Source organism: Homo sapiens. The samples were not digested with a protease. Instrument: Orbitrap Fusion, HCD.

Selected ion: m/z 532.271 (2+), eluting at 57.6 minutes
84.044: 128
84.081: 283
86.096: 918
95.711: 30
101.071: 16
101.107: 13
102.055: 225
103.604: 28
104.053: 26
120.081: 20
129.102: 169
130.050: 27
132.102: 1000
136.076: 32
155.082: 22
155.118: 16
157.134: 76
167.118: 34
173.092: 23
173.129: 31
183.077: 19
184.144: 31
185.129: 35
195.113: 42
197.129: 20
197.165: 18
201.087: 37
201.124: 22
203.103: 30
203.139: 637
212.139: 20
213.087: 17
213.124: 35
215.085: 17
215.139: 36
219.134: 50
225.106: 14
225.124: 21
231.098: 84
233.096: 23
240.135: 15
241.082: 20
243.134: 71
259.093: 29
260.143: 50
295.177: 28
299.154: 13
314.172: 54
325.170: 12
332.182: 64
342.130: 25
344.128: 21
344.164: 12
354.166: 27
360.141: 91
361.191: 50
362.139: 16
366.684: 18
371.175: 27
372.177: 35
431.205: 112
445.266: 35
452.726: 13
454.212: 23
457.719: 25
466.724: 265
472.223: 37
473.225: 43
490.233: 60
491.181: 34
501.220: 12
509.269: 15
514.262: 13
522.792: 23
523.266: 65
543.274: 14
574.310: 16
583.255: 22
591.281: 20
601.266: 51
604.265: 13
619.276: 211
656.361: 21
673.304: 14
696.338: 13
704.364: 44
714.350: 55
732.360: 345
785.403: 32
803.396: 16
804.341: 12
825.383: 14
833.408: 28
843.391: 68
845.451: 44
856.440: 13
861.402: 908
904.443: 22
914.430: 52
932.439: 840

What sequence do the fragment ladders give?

Taking the precursor at m/z 532.271 with its charge of 2+, we get a neutral mass of 1062.527 Da.

y series | from C-terminus | start H2O + H+ (19.018):
y1 132.102: +113.084 = L/I
y2 203.139: +71.037 = A
y3 332.182: +129.043 = E
y4 445.266: +113.084 = L/I
y5 574.310: +129.044 = E
The last y ion falls 489.22 short of MH+, which corresponds to a gap that this step does not resolve

The b series goes from the N-terminus, and its starting value is a proton (1.007):
b2 260.143: +259.136 = perhaps K + M (order unknown)
b3 361.191: +101.048 = T
b4 490.233: +129.042 = E
b5 619.276: +129.043 = E
b6 732.360: +113.084 = L/I
b7 861.402: +129.042 = E
b8 932.439: +71.037 = A
Beyond the last b ion, up to the whole peptide (MH+, less water): 113.09 = L/I

These singly charged ions give only part of the sequence: [259.136]TEELEAL. L stands for leucine or isoleucine, which have the same mass.

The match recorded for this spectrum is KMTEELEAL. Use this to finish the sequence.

259.136: KM, 259.135 by calculation
Calculated mass 1062.527 Da; observed 1062.527 Da.

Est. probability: 99%
Peak labels: 132.102 -> y1, 203.139 -> y2, 332.182 -> y3, 445.266 -> y4, 574.310 -> y5, 260.143 -> b2, 361.191 -> b3, 490.233 -> b4, 619.276 -> b5, 732.360 -> b6, 366.684 -> b6^2, 861.402 -> b7, 431.205 -> b7^2, 932.439 -> b8, 466.724 -> b8^2, 185.129 -> y2-H2O, 314.172 -> y3-H2O, 344.164 -> b3-NH3, 472.223 -> b4-H2O, 601.266 -> b5-H2O, 714.350 -> b6-H2O, 843.391 -> b7-H2O, 914.430 -> b8-H2O, 457.719 -> b8-H2O^2, 101.107 -> a1, 591.281 -> a5, 704.364 -> a6, 833.408 -> a7, 904.443 -> a8, 523.266 -> precursor-H2O^2, 173.092 -> internal EA-CO, 183.077 -> internal EA-H2O, 201.087 -> internal EA, 203.103 -> internal TE-CO, 213.087 -> internal TE-H2O, 215.085 -> internal MT-H2O, 215.139 -> internal EL-CO, 225.124 -> internal EL-H2O, 231.098 -> internal TE, 233.096 -> internal MT, 241.082 -> internal EE-H2O, 243.134 -> internal EL, 259.093 -> internal EE, 342.130 -> internal TEE-H2O, 344.128 -> internal MTE-H2O, 354.166 -> internal EEL-H2O, 360.141 -> internal TEE, 362.139 -> internal MTE, 372.177 -> internal EEL, 473.225 -> internal TEEL, 491.181 -> internal MTEE, 501.220 -> internal EELE, 84.044 -> imm E-H2O, 84.081 -> imm K-NH3, 86.096 -> imm L/I, 102.055 -> imm E, 104.053 -> imm M